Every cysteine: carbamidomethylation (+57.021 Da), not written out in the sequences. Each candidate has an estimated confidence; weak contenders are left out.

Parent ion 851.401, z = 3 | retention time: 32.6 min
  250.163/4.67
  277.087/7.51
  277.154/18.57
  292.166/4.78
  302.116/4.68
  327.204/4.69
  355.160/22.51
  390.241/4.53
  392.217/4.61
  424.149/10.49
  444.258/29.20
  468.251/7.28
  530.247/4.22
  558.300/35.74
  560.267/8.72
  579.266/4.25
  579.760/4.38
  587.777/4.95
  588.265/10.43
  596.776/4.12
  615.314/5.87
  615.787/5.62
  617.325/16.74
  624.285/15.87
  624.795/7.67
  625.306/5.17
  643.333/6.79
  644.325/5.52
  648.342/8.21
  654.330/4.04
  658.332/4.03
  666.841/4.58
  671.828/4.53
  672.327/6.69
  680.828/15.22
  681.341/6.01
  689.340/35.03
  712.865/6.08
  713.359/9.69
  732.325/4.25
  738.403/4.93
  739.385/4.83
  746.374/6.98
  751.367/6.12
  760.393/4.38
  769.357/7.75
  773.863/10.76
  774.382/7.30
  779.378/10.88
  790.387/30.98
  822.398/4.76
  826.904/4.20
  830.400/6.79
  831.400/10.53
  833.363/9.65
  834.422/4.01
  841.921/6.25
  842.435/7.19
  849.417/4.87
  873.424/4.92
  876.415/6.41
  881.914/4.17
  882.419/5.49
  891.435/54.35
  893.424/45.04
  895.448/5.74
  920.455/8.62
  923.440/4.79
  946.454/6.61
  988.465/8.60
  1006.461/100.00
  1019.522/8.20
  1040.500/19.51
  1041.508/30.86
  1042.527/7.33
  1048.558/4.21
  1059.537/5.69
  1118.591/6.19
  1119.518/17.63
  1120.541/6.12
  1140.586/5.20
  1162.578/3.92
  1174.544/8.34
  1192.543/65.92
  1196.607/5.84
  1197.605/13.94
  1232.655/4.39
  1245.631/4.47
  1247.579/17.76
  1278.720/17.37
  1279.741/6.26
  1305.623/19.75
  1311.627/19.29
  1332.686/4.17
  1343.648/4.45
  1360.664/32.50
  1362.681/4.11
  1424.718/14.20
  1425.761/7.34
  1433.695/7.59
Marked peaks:
ion	m/z
y4	444.258
y5	558.300
y6	689.340
y7	790.387
y8	891.435
y9	1006.461
y10	1192.543
y10++	596.776
y11	1305.623
y12	1433.695
y14++	830.400
b2	292.166
b6	648.342
b7	779.378
b8	893.424
b10	1119.518
b10++	560.267
b11	1247.579
b11++	624.285
b12	1360.664
b12++	680.828
b13++	773.863
b14++	831.400
b15++	881.914
y8-H2O	873.424
y9-H2O	988.465
y10-H2O	1174.544
y10-H2O++	587.777
y10-NH3++	588.265
b11-NH3++	615.787
b12-NH3	1343.648
b12-H2O++	671.828
b12-NH3++	672.327
b16-H2O++	923.440
int. WD	302.116
int. PEQ	355.160
int. PEQLW	654.330
int. PEQLWD	769.357
b15++ M+1	882.419
Proposed peptide: YKGLGEMNPEQLWDTTMNPATR
Confidence in the match: firm
Competing matches: none close
Formula: C110H170N30O36S2 | Theoretical neutral mass: 2551.1835 Da | Bonds covered: 13 of 21 | Organism: Myxococcus xanthus | Observed mass: 2551.181 Da | Order taken from the database: Y1-K2, G3-E6, P9-E10, P19-R22
Probably mixed in: YILNGVFFEPQSTGK (2+), giving b2 277.154, b3 390.241, y4 392.217, y6 617.325, y7 746.374

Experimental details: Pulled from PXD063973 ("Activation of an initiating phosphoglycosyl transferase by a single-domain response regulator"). Organism of origin: Myxococcus xanthus DK 1622. Recorded for this sample: strain: DK1622 background; material: cells. Proteins were cut into peptides with trypsin. Acquisition details: instrument Orbitrap Exploris 480, fragmentation HCD.